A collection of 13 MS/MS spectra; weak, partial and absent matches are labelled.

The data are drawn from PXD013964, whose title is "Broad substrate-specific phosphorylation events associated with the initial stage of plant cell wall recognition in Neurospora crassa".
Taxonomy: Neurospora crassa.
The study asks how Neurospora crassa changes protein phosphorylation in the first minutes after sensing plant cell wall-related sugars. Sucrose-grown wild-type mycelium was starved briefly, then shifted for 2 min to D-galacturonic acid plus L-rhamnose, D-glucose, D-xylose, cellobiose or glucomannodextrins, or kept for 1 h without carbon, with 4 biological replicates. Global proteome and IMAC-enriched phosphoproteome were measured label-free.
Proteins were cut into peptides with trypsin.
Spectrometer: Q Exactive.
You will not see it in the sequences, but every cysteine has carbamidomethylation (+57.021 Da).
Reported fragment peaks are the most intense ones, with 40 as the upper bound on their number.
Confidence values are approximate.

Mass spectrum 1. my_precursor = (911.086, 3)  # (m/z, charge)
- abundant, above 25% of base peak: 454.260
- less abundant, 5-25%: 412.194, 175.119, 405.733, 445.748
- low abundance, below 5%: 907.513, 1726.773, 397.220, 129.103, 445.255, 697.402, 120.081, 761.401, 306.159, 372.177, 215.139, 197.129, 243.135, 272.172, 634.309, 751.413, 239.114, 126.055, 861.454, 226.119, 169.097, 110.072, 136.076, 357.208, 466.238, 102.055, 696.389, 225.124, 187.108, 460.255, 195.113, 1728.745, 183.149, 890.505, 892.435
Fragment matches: y1 +R (175.119), y4 +PTS (460.255), y6++ +PR (357.208), y7++ +P (405.733), y8 +P (907.513), y8++ (454.260), y7-NH3++ (397.220), y8-H2O++ (445.255), y8-NH3++ (445.748), y11-NH3++ (634.309), b4-H3PO4 (412.194), b17-H3PO4 (1726.773), internal VS-H2O (169.097), internal VS (187.108), internal PP (195.113), internal PQ (226.119), immonium F (120.081)
Sequence: DRAS[Phospho]PTSSGPQVSPFDDPPPRPTSR (70%); DRASPTSSGPQVS[Phospho]PFDDPPPRPTSR (10%); something unlisted (20%)
The doubt is over which residue is modified.

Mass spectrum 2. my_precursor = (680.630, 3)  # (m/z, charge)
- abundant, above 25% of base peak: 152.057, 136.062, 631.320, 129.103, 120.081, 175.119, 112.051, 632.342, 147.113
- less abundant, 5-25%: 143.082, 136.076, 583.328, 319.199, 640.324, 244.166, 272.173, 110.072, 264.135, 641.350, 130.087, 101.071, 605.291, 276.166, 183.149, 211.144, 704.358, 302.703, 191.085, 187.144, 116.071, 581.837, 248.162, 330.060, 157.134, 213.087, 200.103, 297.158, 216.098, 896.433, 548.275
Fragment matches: y1 +K (147.113), y2 +T (248.162), y3 +A (319.199), y1-H2O (129.103), y1-NH3 (130.087), y2-NH3++ (116.071), immonium Q (101.071), immonium F (120.081)
Sequence: STFGASS[Phospho]PAAS[Phospho]QQEIVATK (25%); S[Phospho]TFGASSPAAS[Phospho]QQEIVATK (10%); STFGAS[Phospho]SPAAS[Phospho]QQEIVATK (5%); S[Phospho]TFGASS[Phospho]PAASQQEIVATK (5%); something unlisted (55%)
The doubt is over which residue is modified.

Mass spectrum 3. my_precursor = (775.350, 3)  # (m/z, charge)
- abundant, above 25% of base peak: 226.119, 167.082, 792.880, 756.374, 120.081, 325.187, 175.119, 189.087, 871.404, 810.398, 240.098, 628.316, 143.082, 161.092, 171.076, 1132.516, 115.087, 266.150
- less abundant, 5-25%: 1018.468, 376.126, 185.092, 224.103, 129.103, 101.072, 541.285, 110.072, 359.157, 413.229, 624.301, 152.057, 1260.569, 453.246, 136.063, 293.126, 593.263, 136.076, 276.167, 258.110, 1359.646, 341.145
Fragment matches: y1 +R (175.119), y2 +T (276.167), y3 +H (413.229), y5 +GA (541.285), y6 +S (628.316), y7 +Q (756.374), y8 +D (871.404), y9 +F (1018.468), y10 +N (1132.516), y11 +Q (1260.569), y12 +V (1359.646), y14++ +PQ (792.880), b2 +TS (189.087), b2-H2O (171.076), b3-H2O (258.110), b4-H3PO4 (359.157), a2 (161.092), internal PS-H2O (167.082), internal PS (185.092), internal PQ (226.119), internal VPQ (325.187), internal PQVQ (453.246), immonium Q (101.072), immonium H (110.072), immonium F (120.081)
Sequence: TSST[Phospho]PSVPQVQNFDQSGAHTR (45%); TSS[Phospho]TPSVPQVQNFDQSGAHTR (25%); TSSTPS[Phospho]VPQVQNFDQSGAHTR (20%); TS[Phospho]STPSVPQVQNFDQSGAHTR (5%)
The doubt is over which residue is modified.
Source protein: Protein BNI4 (NCU00064, Q7RX86) | Residues: 95-115

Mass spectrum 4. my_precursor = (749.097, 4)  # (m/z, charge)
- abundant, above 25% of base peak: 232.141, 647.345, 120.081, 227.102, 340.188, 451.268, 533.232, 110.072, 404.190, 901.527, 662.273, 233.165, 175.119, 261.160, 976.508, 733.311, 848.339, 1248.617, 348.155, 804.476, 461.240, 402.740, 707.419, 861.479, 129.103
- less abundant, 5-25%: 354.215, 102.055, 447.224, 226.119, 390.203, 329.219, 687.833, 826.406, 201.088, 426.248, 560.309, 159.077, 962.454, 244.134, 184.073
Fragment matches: y1 +R (175.119), y2 +G (232.141), y4 +GD (404.190), y5 +E (533.232), y6 +E (662.273), y7 +A (733.311), y8 +D (848.339), b12++ (687.833), b4-H3PO4 (426.248), immonium E (102.055), immonium H (110.072)
Sequence: RSS[Phospho]ISQQTVLGHIAQATGTEDAEEGDGR (35%); RS[Phospho]SISQQTVLGHIAQATGTEDAEEGDGR (30%); RSSIS[Phospho]QQTVLGHIAQATGTEDAEEGDGR (15%); RSSISQQT[Phospho]VLGHIAQATGTEDAEEGDGR (5%)
The doubt is over which residue is modified.
Source protein: Sulfate transporter (NCU02632, Q7SDH8) | Residues: 122-149

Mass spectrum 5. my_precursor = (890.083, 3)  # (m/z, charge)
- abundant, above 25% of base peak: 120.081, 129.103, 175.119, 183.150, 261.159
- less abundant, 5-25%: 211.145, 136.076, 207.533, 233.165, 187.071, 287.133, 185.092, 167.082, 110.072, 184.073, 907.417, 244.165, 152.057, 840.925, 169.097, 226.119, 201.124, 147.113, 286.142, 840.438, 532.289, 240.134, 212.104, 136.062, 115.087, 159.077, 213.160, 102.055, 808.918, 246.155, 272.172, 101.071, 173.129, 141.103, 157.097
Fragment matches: y1 +K (147.113), y8 (907.417), b2 +FL (261.159), y1-H2O (129.103), a2 (233.165), immonium Q (101.071), immonium E (102.055), immonium F (120.081)
Sequence: FLTPLPSSSDPIDT[Phospho]PLSSQETNNK (30%); FLT[Phospho]PLPSSSDPIDTPLSSQETNNK (5%); something unlisted (65%)
The doubt is over which residue is modified.

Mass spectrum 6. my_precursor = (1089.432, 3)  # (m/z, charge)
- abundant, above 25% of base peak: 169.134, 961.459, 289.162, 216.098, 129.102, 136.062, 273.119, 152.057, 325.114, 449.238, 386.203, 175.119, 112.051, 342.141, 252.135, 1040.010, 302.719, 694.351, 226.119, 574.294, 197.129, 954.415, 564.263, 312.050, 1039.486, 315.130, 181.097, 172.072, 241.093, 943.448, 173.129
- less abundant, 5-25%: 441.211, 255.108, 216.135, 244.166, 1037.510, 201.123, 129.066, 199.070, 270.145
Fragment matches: none made
Sequence: no confident match

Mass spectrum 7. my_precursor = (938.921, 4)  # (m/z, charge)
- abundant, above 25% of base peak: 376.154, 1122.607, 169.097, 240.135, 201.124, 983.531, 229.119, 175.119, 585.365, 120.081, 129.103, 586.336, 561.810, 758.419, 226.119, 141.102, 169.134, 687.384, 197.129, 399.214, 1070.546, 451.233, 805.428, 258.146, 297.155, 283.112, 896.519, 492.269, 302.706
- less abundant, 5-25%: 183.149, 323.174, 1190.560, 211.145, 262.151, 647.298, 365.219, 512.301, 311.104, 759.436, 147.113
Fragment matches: y1 +R (175.119), y2 +S (262.151), y3 +H (399.214), y4 +I (512.301), y11 (1122.607), y11++ (561.810)
Sequence: KT[Phospho]QVEDLDNSSDDESDIEAGDSSLPAGSQAVIHSR (20%); KTQVEDLDNS[Phospho]SDDESDIEAGDSSLPAGSQAVIHSR (10%); KTQVEDLDNSS[Phospho]DDESDIEAGDSSLPAGSQAVIHSR (10%); KTQVEDLDNSSDDES[Phospho]DIEAGDSSLPAGSQAVIHSR (10%); something unlisted (50%)
The doubt is over which residue is modified.

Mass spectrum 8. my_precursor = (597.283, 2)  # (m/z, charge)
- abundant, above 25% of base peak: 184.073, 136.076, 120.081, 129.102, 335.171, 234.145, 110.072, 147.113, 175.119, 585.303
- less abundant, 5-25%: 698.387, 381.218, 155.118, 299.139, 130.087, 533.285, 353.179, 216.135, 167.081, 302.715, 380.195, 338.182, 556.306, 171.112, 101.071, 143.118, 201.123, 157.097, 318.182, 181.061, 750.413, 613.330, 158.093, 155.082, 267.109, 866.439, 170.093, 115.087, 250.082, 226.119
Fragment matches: y1 +K (147.113), y2 +S (234.145), y3 +F (381.218), y5 +GF (585.303), y6 +L (698.387), y1-H2O (129.102), y1-NH3 (130.087), y2-H2O (216.135), a1 (101.071), internal LGF (318.182), immonium F (120.081)
Sequence: QS[Phospho]SILGFFSK (55%); QSS[Phospho]ILGFFSK (45%)
The doubt is over which residue is modified.
Source protein: DNA mismatch repair protein (msh6, Q7S4J6) | Residues: 30-39

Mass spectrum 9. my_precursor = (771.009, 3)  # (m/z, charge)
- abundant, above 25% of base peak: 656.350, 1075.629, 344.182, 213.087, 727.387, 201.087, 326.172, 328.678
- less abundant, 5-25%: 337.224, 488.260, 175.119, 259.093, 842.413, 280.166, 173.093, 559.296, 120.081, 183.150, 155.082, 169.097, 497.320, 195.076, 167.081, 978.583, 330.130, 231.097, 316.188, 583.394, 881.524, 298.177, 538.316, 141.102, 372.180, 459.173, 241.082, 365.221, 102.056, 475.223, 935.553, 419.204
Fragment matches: y1 +R (175.119), y4 +AQN (488.260), y5 +A (559.296), y6 +P (656.350), y6++ (328.678), y7 +A (727.387), y8 +D (842.413), b2 +AE (201.087), b3 +E (330.130), b4 +E (459.173), a2 (173.093), internal AP-CO (141.102), internal AP (169.097), internal EE-CO (231.097), internal EE-H2O (241.082), internal EE (259.093), internal EEL (372.180), immonium E (102.056), immonium F (120.081)
Sequence: AEEELFLGS[Phospho]PTSQDAPAAQNR (60%); AEEELFLGSPTS[Phospho]QDAPAAQNR (20%); AEEELFLGSPT[Phospho]SQDAPAAQNR (10%)
The doubt is over which residue is modified.
Source protein: Rho guanyl nucleotide exchange factor (rgf3, V5IQ08) | Residues: 71-91

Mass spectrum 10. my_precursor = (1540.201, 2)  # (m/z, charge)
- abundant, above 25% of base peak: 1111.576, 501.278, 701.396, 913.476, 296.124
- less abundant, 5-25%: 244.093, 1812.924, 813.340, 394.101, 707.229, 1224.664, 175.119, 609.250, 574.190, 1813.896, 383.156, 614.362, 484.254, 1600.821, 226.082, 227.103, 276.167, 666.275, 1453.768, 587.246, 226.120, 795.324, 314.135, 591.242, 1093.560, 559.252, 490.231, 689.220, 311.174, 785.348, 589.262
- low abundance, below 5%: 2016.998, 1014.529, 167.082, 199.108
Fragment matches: y1 +R (175.119), y2 +T (276.167), y4 +PQ (501.278), y5 +L (614.362), y6 +S (701.396), y8 +PD (913.476), y9 +T (1014.529), y10 +P (1111.576), y11 +L (1224.664), y13 +TQ (1453.768), y14 +F (1600.821), y16 +PD (1812.924), y18 +GF (2016.998), b2 +EN (244.093), y4-NH3 (484.254), y10-H2O (1093.560), b2-H2O (226.082), internal PT (199.108), internal PQ (226.120), internal PE (227.103), internal PTD-H2O (296.124), internal PTD (314.135), internal PES[Phospho] (394.101), internal PDFTQ (589.262), internal PES[Phospho]PTD (707.229)
Sequence: ENIPES[Phospho]PTDGFPDFTQLPTPDSLPQTR (85%); ENIPESPT[Phospho]DGFPDFTQLPTPDSLPQTR (10%)
The doubt is over which residue is modified.
Theoretical neutral mass: 3078.3859 Da | Explained intensity: 79% | Source protein: RNA binding protein Jsn1 (NCU06199, Q7SBC4) | Residues: 110-136 | Residues the ladder does not order: E1-N2, I3-D9, G10-F11, P12-D13, T15-Q16, P20-D21, P24-Q25

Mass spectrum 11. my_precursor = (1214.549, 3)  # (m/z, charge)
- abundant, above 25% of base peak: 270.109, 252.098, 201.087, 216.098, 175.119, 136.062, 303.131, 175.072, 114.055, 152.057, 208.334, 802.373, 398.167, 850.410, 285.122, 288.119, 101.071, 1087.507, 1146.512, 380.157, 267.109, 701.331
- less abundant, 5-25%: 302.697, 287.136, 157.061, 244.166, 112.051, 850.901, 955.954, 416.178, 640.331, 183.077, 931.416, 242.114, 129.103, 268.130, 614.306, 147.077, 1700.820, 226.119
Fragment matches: y1 +R (175.119), y5 (614.306), y6 +S (701.331), y7 +T (802.373), y8 +E (931.416), y10 +NT (1146.512), y15++ (850.410), y17++ +PN (955.954), b1 +[Acetyl]-A (114.055), b2 +S (201.087), b3 +S (288.119), b4 +Q (416.178), y20-H3PO4++ (1087.507), b2-H2O (183.077), b3-H2O (270.109), b4-H2O (398.167), internal SS-CO (147.077), internal SS-H2O (157.061), internal SS (175.072), internal SQ (216.098), internal QP (226.119), internal SGP (242.114), internal SSQ-H2O (285.122), internal SSQ (303.131), immonium Q (101.071)
Sequence: [Acetyl]-ASSQPTSSGPILDSPPS[Phospho]PNPQSQLNTETSSSQHR (80%); [Acetyl]-ASSQPTSSGPILDS[Phospho]PPSPNPQSQLNTETSSSQHR (10%); something unlisted (10%)
The doubt is over which residue is modified.
Source protein: Sterol 3-beta-glucosyltransferase (apg-12, Q7S1I0) | Residues: 2-35

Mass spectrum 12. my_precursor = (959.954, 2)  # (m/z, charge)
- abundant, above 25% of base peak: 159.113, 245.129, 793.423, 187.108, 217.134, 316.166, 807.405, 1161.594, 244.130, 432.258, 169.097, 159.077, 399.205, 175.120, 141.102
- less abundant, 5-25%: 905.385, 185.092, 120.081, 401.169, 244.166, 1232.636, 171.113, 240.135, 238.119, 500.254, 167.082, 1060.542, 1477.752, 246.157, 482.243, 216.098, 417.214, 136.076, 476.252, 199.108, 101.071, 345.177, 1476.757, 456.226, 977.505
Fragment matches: y1 +R (175.120), y2 +A (246.157), y4 +SV (432.258), y7 +PTY (793.423), y9 +PS (977.505), b2 +SV (187.108), b3 +G (244.130), b4 +T (345.177), y10-H3PO4 (1060.542), y11-H3PO4 (1161.594), y12-H3PO4 (1232.636), y14-H3PO4 (1476.757), b2-H2O (169.097), a2 (159.113), internal GT (159.077), internal PS-H2O (167.082), internal VA (171.113), internal PS (185.092), internal TP (199.108), internal PF-CO (217.134), internal PF (245.129), internal PFA (316.166), internal TPFA (417.214), immonium F (120.081), immonium Y (136.076), y14-H3PO4 isotope (1477.752)
Sequence: SVGTPFATT[Phospho]PSPTYSVAR (95%)
Theoretical neutral mass: 1917.8874 Da | Explained intensity: 75% | Source protein: RNA binding protein (NCU00556, Q7SF93) | Residues: 89-106 | Residues the ladder does not order: S1-V2, P5-T9, P10-S11, P12-Y14, S15-V16

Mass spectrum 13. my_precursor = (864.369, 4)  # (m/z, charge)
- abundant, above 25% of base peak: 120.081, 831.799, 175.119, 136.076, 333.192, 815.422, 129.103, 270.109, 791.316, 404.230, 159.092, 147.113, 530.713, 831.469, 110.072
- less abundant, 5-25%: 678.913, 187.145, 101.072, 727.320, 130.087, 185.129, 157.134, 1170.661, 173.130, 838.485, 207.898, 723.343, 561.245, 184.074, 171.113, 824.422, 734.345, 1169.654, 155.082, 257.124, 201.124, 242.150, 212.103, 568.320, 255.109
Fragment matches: y1 +K (147.113), y2 +W (333.192), y3 +A (404.230), b5 (561.245), y1-H2O (129.103), y1-NH3 (130.087), b2-NH3 (255.109), b7-H3PO4 (791.316), b10-H3PO4++ (530.713), internal PG (155.082), internal GL (171.113), internal SL-CO (173.130), internal SL (201.124), internal LQ (242.150), internal PGD (270.109), immonium Q (101.072), immonium H (110.072), immonium F (120.081), immonium Y (136.076), immonium W (159.092)
Sequence: DRTGMM[Oxidation]T[Phospho]PGDFASLQESHEGLSTEDYVAWK (50%); something unlisted (50%)